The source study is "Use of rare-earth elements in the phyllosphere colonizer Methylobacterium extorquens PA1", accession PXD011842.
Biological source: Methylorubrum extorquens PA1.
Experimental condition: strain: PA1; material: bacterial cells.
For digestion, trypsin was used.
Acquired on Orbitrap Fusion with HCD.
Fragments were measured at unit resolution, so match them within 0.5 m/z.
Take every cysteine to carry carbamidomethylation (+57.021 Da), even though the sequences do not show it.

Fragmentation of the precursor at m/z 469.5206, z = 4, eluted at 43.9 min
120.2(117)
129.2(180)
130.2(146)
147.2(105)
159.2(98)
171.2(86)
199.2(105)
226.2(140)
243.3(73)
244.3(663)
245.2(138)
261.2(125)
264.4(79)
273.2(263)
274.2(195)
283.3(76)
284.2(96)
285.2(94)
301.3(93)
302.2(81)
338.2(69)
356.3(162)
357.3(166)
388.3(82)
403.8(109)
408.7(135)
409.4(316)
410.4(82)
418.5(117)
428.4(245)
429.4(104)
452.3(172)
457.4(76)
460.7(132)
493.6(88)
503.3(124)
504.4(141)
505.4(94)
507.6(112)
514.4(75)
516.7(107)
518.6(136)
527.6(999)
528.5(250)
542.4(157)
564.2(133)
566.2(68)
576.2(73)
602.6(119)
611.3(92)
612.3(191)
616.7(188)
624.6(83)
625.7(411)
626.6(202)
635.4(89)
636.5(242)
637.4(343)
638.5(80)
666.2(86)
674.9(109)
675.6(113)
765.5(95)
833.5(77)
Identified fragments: y1 +K = 147.2, y2 +P = 244.3, y3 +L = 357.3, y4 +A = 428.4, y5++ +V = 264.4, y6 +V = 626.6, b3 +AFH = 356.3, b4 +T = 457.4, b12++ = 576.2, b13++ +V = 625.7, y1-H2O = 129.2, y2-H2O = 226.2, b3-H2O = 338.2, b11++ or y5 = 527.6, b14++ or y14++ = 674.9, immonium F = 120.2
Candidates, best first: {"AFHTATGGRPGPVVVALPK": "confident"}
Modifications: none; Molecular formula: C86H139N25O22; Calculated mass: 1874.0527 Da; Mass error: +0.3 ppm; Matched intensity: 38%; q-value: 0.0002; Measured neutral mass: 1874.053 Da; Stretches of unproven order: A1-H3, A5-P12